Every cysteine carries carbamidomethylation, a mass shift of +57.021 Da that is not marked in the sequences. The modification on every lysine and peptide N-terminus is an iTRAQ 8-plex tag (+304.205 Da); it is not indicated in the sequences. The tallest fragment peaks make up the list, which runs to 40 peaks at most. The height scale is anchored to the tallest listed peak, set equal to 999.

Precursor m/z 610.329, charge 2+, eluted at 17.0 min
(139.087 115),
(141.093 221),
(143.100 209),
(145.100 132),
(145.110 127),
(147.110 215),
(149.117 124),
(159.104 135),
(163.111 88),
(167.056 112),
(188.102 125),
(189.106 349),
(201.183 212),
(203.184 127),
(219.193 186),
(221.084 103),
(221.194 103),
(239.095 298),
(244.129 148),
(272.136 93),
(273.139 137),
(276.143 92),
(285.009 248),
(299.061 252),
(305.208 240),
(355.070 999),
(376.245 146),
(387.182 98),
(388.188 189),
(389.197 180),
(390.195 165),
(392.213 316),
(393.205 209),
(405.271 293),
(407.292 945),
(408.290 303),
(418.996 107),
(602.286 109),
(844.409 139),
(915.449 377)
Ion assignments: no assignments
Match: none found

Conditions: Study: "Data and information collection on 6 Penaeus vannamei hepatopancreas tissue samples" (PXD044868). Species sampled: Penaeus vannamei. The sample: material: hepatopancreas; treatment: white spot syndrome virus infection; time: 12 h post infection. The digesting enzyme was trypsin. What were the spectra measured on? Q Exactive HF.